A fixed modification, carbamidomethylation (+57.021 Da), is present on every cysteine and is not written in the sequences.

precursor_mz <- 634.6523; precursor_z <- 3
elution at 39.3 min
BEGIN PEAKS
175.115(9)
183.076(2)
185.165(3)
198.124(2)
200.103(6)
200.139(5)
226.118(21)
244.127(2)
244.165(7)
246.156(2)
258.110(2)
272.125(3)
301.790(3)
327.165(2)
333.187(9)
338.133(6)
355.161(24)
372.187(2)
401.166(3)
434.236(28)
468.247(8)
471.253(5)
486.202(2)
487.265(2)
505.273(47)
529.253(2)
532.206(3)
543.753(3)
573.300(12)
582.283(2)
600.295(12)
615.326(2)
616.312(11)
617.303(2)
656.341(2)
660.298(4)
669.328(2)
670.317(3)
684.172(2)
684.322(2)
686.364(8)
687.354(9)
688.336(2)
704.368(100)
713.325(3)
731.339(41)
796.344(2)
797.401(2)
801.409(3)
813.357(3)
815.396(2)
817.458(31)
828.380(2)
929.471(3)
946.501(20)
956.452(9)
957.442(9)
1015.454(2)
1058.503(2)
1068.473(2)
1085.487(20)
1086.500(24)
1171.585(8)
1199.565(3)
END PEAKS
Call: AKDGVEMPQEIAQATSAR
Match probability: 99%
Close rivals: nothing close
Mods: none
Formula: C78H132N24O29S
Calculated monoisotopic mass: 1900.9313 Da
Matched intensity: 78%
Source protein: Phosphoribosylaminoimidazole-succinocarboxamide synthase (SMACR_02892, A0A8S8ZIL8)
Protein positions: 270-287
Species: Sordaria macrospora
Precursor neutral mass: 1900.935 Da
Order not shown by the fragments: A1-K2, D3-G4, A12-Q13, A17-R18
Fragment matches:
BEGIN PEAKS
175.115(9) <n/a>
183.076(2) <n/a>
185.165(3) <n/a>
198.124(2) <int. PQ-CO>
200.103(6) <int. AQ>
200.139(5) <b2>
226.118(21) <int. PQ>
244.127(2) <int. KD>
244.165(7) <n/a>
246.156(2) <y2>
258.110(2) <int. QE>
272.125(3) <int. DGV>
301.790(3) <n/a>
327.165(2) <n/a>
333.187(9) <y3>
338.133(6) <n/a>
355.161(24) <b4-NH3>
372.187(2) <b4>
401.166(3) <int. DGVE>
434.236(28) <y4>
468.247(8) <int. PQEI>
471.253(5) <b5>
486.202(2) <int. EMPQ>
487.265(2) <y5-H2O>
505.273(47) <y5>
529.253(2) <n/a>
532.206(3) <n/a>
543.753(3) <n/a>
573.300(12) <n/a>
582.283(2) <b6-H2O>
600.295(12) <b6>
615.326(2) <y6-H2O>
616.312(11) <y6-NH3>
617.303(2) <n/a>
656.341(2) <n/a>
660.298(4) <n/a>
669.328(2) <n/a>
670.317(3) <n/a>
684.172(2) <n/a>
684.322(2) <n/a>
686.364(8) <y7-H2O>
687.354(9) <n/a>
688.336(2) <n/a>
704.368(100) <y7>
713.325(3) <b7-H2O>
731.339(41) <b7>
796.344(2) <n/a>
797.401(2) <n/a>
801.409(3) <n/a>
813.357(3) <n/a>
815.396(2) <n/a>
817.458(31) <y8>
828.380(2) <b8>
929.471(3) <y9-NH3>
946.501(20) <y9>
956.452(9) <b9>
957.442(9) <n/a>
1015.454(2) <n/a>
1058.503(2) <n/a>
1068.473(2) <b10-NH3>
1085.487(20) <b10>
1086.500(24) <n/a>
1171.585(8) <y11>
1199.565(3) <n/a>
END PEAKS

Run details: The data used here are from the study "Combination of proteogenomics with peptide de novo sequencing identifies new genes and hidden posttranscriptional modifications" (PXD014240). The origin of the sample is Sordaria macrospora. Proteogenomics study refining the genome annotation of the model fungus Sordaria macrospora by combining database searches, six-frame translation and de novo peptide sequencing. Wild-type mycelium was grown in different media (BMM, CM, SWG) and for different times (2 to 7 days) to cover developmental and physiological states, including detection of A-to-I RNA editing events. The sample: strain: R19027 (wild type); genotype: wild type; genome: PRJNA391581; material: mycelium; time: 7 days; medium: BMM liquid medium; method: trypsin digestion, pH 8. The digestion used trypsin.